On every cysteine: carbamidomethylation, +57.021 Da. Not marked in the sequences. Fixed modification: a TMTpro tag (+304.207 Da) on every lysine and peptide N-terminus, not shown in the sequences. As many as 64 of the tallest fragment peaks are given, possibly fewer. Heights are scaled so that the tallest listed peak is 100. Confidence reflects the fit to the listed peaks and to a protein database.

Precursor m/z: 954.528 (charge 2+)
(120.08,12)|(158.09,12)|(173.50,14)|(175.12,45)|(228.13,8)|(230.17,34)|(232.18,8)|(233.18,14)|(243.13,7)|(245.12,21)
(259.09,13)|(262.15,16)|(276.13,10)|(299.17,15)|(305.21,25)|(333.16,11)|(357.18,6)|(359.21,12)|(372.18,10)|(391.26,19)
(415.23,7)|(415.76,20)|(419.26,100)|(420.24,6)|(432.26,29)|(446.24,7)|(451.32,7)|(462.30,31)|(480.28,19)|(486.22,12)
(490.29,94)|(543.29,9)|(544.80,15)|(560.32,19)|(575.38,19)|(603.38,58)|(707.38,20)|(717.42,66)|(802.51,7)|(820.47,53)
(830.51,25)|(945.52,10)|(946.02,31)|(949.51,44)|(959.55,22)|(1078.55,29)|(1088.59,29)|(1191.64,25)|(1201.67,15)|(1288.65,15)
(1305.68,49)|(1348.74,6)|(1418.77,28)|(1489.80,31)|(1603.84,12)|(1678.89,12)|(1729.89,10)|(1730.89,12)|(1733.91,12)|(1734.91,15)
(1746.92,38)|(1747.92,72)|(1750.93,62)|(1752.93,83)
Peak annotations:
175.12	y1+
262.15	y2+
432.26	y4+
560.32	y5+
707.38	y6+
820.47	y7+
949.51	y8+
1078.55	y9+
1191.64	y10+
1305.68	y11+
1418.77	y12+
1489.80	y13+
419.26	b1+
490.29	b2+
603.38	b3+
717.42	b4+
830.51	b5+
959.55	b6+
1088.59	b7+
1201.67	b8+
1348.74	b9+
158.09	y1-NH3+
245.12	y2-NH3+
415.23	y4-NH3+
543.29	y5-NH3+
1288.65	y11-NH3+
391.26	a1+
462.30	a2+
575.38	a3+
802.51	a5+
945.52	parent-H2O++
946.02	parent-NH3++
228.13	int. IN
243.13	int. IE
259.09	int. EE
276.13	int. FQ
299.17	int. AIN
333.16	int. FQG
357.18	int. NIE
372.18	int. IEE
446.24	int. LFQG
486.22	int. NIEE
120.08	immonium F
305.21	cleaved tag
Possible identities:
* NAINIEELFQGISR (prob. 0.99)
Modifications: only the fixed ones; Matched intensity: 70%; Cleavages seen: 12 of 13; Taxon: Rattus norvegicus

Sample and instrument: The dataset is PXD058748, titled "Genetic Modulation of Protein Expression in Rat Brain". The sample derives from Rattus norvegicus. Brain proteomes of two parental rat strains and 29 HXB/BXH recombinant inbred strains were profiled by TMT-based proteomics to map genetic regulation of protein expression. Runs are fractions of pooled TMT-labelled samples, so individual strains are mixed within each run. Conditions of this sample: material: whole brain. The sample was digested using trypsin. Recorded with HCD fragmentation (instrument: Orbitrap Fusion).